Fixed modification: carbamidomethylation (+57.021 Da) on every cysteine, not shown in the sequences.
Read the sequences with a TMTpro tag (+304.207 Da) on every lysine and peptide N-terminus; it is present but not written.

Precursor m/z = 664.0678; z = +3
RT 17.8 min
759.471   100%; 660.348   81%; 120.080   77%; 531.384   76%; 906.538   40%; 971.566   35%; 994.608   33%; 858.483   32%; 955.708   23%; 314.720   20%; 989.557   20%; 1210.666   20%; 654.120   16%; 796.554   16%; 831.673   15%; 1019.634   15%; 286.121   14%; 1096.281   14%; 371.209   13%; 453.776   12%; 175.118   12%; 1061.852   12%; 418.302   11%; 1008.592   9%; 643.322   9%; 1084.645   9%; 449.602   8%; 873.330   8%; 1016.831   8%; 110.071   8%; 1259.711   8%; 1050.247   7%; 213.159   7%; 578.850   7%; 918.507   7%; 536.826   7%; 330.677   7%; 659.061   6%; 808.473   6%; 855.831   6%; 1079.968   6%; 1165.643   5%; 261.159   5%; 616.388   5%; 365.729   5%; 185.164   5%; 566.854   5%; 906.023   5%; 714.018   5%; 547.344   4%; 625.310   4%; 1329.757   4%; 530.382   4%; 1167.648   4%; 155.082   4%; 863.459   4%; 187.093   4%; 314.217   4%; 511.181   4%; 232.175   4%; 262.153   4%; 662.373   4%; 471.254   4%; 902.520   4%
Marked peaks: 175.12 (y1 +R), 262.15 (y2 +S), 660.35 (y6), 330.68 (y6^2), 858.48 (y8 +VV), 971.57 (y9 +I), 1084.65 (y10 +I), 418.30 (b1 +L), 531.38 (b2 +L), 759.47 (b4 +PM), 906.54 (b5 +F), 1019.63 (b6 +I), 643.32 (y6-NH3), 371.21 (y7-H2O^2), 155.08 (int PG), 185.16 (int IV-CO), 213.16 (int IV), 261.16 (int FI), 286.12 (int PGM), 120.08 (imm F)
Peptide call: LLPMFIIVVPGMISR
Confidence: confident
Other contenders: n/a
PTMs: only the fixed ones
Molecular formula: C88[13C]7H161N19[15N]2O20S2
Monoisotopic mass: 1989.1844 Da
Precursor mass error: -1.4 ppm
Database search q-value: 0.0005
Protein: Sodium/myo-inositol cotransporter (SLC5A3, P53794)
Location: 307-321
Protein's organism: Homo sapiens
Measured neutral mass: 1989.182 Da
Order not fixed by the main ion series: P3-M4, P10-I13

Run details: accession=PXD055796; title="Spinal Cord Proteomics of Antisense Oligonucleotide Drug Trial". Sample organism: Homo sapiens. Recorded for this sample: run type: fraction series; material: spinal cord tissue; extract: high-pH reversed-phase peptide fraction; fraction: 86. The protease used was trypsin. Acquired on Orbitrap Astral with HCD.